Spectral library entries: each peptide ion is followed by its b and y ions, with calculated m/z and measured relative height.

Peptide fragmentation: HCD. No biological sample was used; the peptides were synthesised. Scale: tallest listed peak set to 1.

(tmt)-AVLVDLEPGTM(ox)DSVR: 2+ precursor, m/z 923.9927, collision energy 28
- 175.119 : 0.200 = y1
- 274.187 : 0.050 = y2
- 301.207 : 0.430 = b1
- 361.219 : 0.550 = y3
- 400.276 : 0.570 = b2
- 476.246 : 0.050 = y4
- 513.360 : 0.540 = b3
- 612.428 : 0.440 = b4
- 727.455 : 0.970 = b5
- 840.539 : 0.280 = b6
- 878.404 : 0.700 = y8
- 969.582 : 1.000 = b7
- 1007.446 : 0.100 = y9
- 1120.530 : 0.380 = y10
- 1235.557 : 0.210 = y11
- 1334.626 : 0.110 = y12
- 1447.710 : 0.150 = y13
- 1486.766 : 0.070 = b12
- 1546.778 : 0.060 = y14

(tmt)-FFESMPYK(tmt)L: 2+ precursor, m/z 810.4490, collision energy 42
- 377.239 : 0.850 = b1
- 489.360 : 0.380 = y2
- 524.307 : 0.400 = b2
- 652.423 : 0.130 = y3
- 653.350 : 0.720 = b3
- 740.382 : 1.000 = b4
- 749.476 : 0.830 = y4
- 871.422 : 0.340 = b5
- 880.516 : 0.130 = y5
- 967.548 : 0.100 = y6
- 1096.591 : 0.080 = y7

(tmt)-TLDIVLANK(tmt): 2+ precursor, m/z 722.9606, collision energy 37
- 331.218 : 0.330 = b1
- 376.276 : 0.300 = y1
- 444.302 : 0.140 = b2
- 490.319 : 0.270 = y2
- 559.329 : 1.000 = b3
- 561.356 : 0.350 = y3
- 672.413 : 0.380 = b4
- 674.440 : 0.350 = y4
- 771.481 : 0.380 = b5
- 773.508 : 0.220 = y5
- 884.565 : 0.190 = b6
- 886.592 : 0.200 = y6
- 955.603 : 0.110 = b7
- 1001.619 : 0.090 = y7
- 1069.646 : 0.040 = b8
- 1114.703 : 0.070 = y8

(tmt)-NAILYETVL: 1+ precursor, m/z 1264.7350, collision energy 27
- 344.213 : 0.130 = b1
- 415.250 : 0.310 = b2
- 528.334 : 0.850 = b3
- 641.418 : 1.000 = b4
- 804.482 : 0.730 = b5
- 933.524 : 0.980 = b6
- 1034.572 : 0.870 = b7
- 1133.640 : 0.690 = b8

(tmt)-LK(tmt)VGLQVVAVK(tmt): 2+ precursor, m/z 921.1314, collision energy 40
- 343.254 : 0.330 = b1
- 376.276 : 1.000 = y1
- 475.344 : 0.420 = y2
- 485.347 : 0.120 = b5^2+
- 546.381 : 0.480 = y3
- 549.376 : 0.640 = b6^2+
- 598.910 : 0.270 = b7^2+
- 645.450 : 0.220 = y4
- 648.444 : 0.190 = b8^2+
- 683.963 : 0.090 = b9^2+
- 700.512 : 0.800 = b2
- 744.518 : 0.100 = y5
- 750.008 : 0.090 = y10^2+
- 799.581 : 0.260 = b3
- 856.602 : 0.270 = b4
- 969.686 : 0.210 = b5
- 1042.682 : 0.130 = y8
- 1097.745 : 0.440 = b6
- 1196.813 : 0.200 = b7
- 1295.881 : 0.170 = b8
- 1366.919 : 0.100 = b9